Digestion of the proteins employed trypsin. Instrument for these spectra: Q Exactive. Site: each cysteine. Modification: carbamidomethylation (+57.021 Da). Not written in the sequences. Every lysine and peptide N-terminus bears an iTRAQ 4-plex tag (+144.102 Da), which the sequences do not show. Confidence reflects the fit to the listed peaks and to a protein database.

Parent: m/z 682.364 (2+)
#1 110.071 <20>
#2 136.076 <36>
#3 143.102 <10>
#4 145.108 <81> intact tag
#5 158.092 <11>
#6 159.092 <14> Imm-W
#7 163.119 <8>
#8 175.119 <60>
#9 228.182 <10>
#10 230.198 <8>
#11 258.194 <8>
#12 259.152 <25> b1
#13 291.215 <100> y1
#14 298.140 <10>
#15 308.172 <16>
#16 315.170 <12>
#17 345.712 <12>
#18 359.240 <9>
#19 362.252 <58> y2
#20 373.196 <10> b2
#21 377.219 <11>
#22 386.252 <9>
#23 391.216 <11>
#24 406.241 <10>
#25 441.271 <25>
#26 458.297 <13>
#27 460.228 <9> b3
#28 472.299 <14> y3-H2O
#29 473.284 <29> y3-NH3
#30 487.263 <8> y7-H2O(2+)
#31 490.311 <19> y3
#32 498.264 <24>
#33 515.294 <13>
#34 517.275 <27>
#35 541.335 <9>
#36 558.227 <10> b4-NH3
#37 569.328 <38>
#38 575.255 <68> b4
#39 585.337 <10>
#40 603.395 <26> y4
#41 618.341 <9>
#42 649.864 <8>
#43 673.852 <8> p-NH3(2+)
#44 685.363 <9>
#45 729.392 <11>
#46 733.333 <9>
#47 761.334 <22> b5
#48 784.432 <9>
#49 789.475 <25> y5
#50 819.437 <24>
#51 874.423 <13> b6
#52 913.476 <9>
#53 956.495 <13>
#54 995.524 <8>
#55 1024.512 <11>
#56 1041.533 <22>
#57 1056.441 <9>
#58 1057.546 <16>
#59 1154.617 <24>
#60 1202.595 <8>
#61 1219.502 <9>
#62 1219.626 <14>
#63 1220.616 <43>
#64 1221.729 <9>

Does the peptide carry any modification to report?
No, nothing to report.

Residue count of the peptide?
Residues: 9.

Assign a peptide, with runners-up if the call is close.
1. NNSDWLQAK (99%)

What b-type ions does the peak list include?
b1, b2, b3, b4, b5 and b6.

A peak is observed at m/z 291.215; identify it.
Peak at m/z 291.215, assigned y1: the last residue (K), charge 1+.

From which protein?
NAD-capped RNA hydrolase NUDT12 (Nudt12, Q9DCN1), residues 134 to 142.